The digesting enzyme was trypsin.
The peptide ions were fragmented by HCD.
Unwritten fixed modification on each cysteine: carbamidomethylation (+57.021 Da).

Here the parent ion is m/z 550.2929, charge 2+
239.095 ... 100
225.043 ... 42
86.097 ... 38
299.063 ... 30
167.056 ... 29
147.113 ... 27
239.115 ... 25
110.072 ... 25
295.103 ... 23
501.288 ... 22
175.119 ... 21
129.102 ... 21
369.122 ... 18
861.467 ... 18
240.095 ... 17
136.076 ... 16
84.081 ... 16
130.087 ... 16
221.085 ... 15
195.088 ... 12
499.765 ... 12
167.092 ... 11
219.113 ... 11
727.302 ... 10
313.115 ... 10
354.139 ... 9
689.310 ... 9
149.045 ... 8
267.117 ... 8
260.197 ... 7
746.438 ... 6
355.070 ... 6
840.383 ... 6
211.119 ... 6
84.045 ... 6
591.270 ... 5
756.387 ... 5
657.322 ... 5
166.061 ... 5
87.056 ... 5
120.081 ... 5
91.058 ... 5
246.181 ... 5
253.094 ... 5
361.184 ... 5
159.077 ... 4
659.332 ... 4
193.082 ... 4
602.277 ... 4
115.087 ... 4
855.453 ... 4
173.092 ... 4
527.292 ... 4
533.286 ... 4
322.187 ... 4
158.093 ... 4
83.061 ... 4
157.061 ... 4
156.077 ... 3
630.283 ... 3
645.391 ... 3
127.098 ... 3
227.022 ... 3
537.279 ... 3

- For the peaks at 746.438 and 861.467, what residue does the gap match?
  Peak-to-peak difference 115.029; matches aspartate (D), residue mass 115.027.

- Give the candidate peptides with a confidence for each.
  - THDTSGGALLK [99%]

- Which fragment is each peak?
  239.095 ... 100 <unknown>
225.043 ... 42 <unknown>
86.097 ... 38 <immonium L/I>
299.063 ... 30 <unknown>
167.056 ... 29 <unknown>
147.113 ... 27 <y1>
239.115 ... 25 <b2>
110.072 ... 25 <immonium H>
295.103 ... 23 <unknown>
501.288 ... 22 <unknown>
175.119 ... 21 <unknown>
129.102 ... 21 <y1-H2O>
369.122 ... 18 <unknown>
861.467 ... 18 <y9>
240.095 ... 17 <unknown>
136.076 ... 16 <unknown>
84.081 ... 16 <immonium K-NH3>
130.087 ... 16 <y1-NH3>
221.085 ... 15 <unknown>
195.088 ... 12 <unknown>
499.765 ... 12 <y10++>
167.092 ... 11 <unknown>
219.113 ... 11 <unknown>
727.302 ... 10 <b8>
313.115 ... 10 <unknown>
354.139 ... 9 <b3>
689.310 ... 9 <unknown>
149.045 ... 8 <unknown>
267.117 ... 8 <unknown>
260.197 ... 7 <y2>
746.438 ... 6 <y8>
355.070 ... 6 <unknown>
840.383 ... 6 <b9>
211.119 ... 6 <a2>
84.045 ... 6 <unknown>
591.270 ... 5 <unknown>
756.387 ... 5 <unknown>
657.322 ... 5 <unknown>
166.061 ... 5 <unknown>
87.056 ... 5 <unknown>
120.081 ... 5 <unknown>
91.058 ... 5 <unknown>
246.181 ... 5 <unknown>
253.094 ... 5 <unknown>
361.184 ... 5 <unknown>
159.077 ... 4 <unknown>
659.332 ... 4 <unknown>
193.082 ... 4 <unknown>
602.277 ... 4 <unknown>
115.087 ... 4 <unknown>
855.453 ... 4 <unknown>
173.092 ... 4 <unknown>
527.292 ... 4 <unknown>
533.286 ... 4 <unknown>
322.187 ... 4 <unknown>
158.093 ... 4 <unknown>
83.061 ... 4 <unknown>
157.061 ... 4 <unknown>
156.077 ... 3 <unknown>
630.283 ... 3 <unknown>
645.391 ... 3 <y7>
127.098 ... 3 <unknown>
227.022 ... 3 <unknown>
537.279 ... 3 <unknown>